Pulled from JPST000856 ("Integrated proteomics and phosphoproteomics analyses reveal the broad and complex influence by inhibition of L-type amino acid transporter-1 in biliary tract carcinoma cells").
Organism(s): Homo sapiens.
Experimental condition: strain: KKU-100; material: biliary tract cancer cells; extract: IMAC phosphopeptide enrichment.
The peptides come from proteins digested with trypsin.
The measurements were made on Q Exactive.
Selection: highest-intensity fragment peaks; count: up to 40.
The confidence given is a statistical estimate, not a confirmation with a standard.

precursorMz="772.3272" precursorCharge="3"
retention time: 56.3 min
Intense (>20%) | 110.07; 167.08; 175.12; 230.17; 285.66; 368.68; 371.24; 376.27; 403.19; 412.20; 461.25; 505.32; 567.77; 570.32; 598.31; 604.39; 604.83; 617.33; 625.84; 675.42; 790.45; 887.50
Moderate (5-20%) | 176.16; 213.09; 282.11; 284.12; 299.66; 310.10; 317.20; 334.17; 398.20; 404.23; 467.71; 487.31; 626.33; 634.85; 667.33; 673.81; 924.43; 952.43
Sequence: [TMT6plex]-SSGHS[Phospho]SS[Phospho]ELS[Phospho]PDAVEK[TMT6plex], probability 50%; else [TMT6plex]-SSGHS[Phospho]S[Phospho]SELS[Phospho]PDAVEK[TMT6plex], probability 35%; else [TMT6plex]-SSGHS[Phospho]S[Phospho]S[Phospho]ELSPDAVEK[TMT6plex], probability 5%; else [TMT6plex]-SSGHSS[Phospho]S[Phospho]ELS[Phospho]PDAVEK[TMT6plex], probability 5%
Protein: Serine/arginine repetitive matrix protein 2 (SRRM2, Q9UQ35) | Protein positions: 1378-1393 | Precursor neutral mass: 2313.960 Da
Ions assigned, taking the likeliest candidate: 110.07 imm(H) | 213.09 int. PD | 230.17 intact tag | 284.12 int. PDA | 299.66 b4^2 | 317.20 b1 | 334.17 b5-H3PO4^2 | 376.27 y1 | 404.23 b2 | 461.25 b3 | 487.31 y2-H2O | 505.32 y2 | 570.32 a4 | 598.31 b4 | 604.39 y3 | 667.33 b5-H3PO4 | 675.42 y4 | 790.45 y5 | 887.50 y6